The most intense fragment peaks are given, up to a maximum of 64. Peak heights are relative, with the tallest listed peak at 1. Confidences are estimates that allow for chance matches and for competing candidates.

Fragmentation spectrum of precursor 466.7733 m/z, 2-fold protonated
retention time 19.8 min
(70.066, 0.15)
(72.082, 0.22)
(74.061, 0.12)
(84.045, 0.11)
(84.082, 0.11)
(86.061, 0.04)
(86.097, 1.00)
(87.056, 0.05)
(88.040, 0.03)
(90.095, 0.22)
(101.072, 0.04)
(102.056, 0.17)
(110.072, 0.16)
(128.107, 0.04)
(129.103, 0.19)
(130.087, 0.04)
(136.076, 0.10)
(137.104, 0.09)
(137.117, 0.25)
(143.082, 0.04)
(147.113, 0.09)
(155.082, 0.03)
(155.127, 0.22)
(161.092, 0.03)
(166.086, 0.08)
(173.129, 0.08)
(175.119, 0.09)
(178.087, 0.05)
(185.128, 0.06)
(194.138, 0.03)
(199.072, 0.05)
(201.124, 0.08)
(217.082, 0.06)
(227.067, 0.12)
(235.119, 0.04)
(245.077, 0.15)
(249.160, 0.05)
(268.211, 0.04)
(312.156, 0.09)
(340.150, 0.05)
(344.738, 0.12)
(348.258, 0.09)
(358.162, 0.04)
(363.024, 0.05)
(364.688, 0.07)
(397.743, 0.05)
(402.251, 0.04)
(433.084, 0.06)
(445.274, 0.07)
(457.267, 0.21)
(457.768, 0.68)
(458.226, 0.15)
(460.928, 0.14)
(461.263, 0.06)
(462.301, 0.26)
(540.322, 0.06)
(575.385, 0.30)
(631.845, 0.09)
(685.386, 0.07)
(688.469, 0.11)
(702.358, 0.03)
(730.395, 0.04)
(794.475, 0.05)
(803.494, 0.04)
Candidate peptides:
  EDILNGK[Label:13C(6)15N(2)]K[Label:13C(6)15N(2)] - 99%
PTMs: a heavy SILAC label on K7 and a heavy SILAC label on K8
Elemental formula: C27[13C]12H69N7[15N]4O14
Theoretical neutral mass: 931.5309 Da
Share of listed intensity explained: 53%
Bond coverage: 6 of 7
Protein match: Phosphotransferase (Hex-A, Q9W330)
Residues: 534-541
Organism: Drosophila melanogaster
Identified fragments:
ion	m/z
y1	155.127
y3	348.258
y4	462.301
y5	575.385
y6	688.469
y6++	344.738
y7	803.494
y7++	402.251
b2	245.077
b3	358.162
y1-H2O	137.117
y4-NH3	445.274
b2-H2O	227.067
b3-H2O	340.150
a1	102.056
a2	217.082
precursor-H2O++	457.768
GK[Label:13C(6)15N(2)] internal	194.138
immonium E-H2O	84.045
immonium L/I	86.097
immonium N	87.056
immonium D	88.040

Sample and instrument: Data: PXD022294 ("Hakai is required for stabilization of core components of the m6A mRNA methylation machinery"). The sample was sourced from Drosophila melanogaster. Sample details: strain: S2R+; material: cells; silac mix: Hakai knockdown (heavy) vs lacZ control knockdown (light), forward. The proteins underwent trypsin digestion. Fragmentation by HCD; spectra measured on Q Exactive Plus.